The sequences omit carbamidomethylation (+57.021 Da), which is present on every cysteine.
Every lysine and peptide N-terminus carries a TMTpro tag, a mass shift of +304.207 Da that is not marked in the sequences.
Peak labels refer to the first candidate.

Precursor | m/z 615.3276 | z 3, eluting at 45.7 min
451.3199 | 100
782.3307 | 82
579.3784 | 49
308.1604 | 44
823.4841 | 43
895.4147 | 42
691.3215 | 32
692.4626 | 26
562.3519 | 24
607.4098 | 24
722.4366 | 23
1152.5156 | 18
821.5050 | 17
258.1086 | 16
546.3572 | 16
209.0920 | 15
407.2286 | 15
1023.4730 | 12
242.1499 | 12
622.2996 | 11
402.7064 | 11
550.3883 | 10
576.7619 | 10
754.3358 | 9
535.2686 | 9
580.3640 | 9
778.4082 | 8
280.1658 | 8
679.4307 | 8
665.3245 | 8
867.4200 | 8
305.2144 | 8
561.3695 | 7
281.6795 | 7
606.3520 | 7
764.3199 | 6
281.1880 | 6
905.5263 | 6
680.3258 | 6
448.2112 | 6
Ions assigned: 242.1499 [internal-LQ] | 258.1086 [internal-QE] | 281.6795 [y2-NH3(2+)] | 305.2144 [intact tag] | 451.3199 [y1] | 535.2686 [b2] | 561.3695 [y2-H2O] | 562.3519 [y2-NH3] | 579.3784 [y2] | 622.2996 [b3] | 692.4626 [y3] | 754.3358 [a4] | 764.3199 [b4-H2O] | 782.3307 [b4] | 821.5050 [y4] | 867.4200 [a5] | 895.4147 [b5] | 1023.4730 [b6] | 1152.5156 [b7]
Proposed peptides:
- DDSCLQELQK (secure)
Elemental formula: C65[13C]14H132N16[15N]4O27S | Calculated mass: 1842.9643 Da | Precursor error: -1.8 ppm | Share of listed intensity explained: 60% | Backbone bonds with an ion: 8 of 9 | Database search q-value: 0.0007 | Protein match: Spatacsin (Spg11, Q3UHA3) | Observed mass: 1842.961 Da

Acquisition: Biological source: Mus musculus. Recorded for this sample: extract: streptavidin-enriched biotinylated proteins; fraction: fraction 4. Protease: trypsin. Fragmentation | HCD.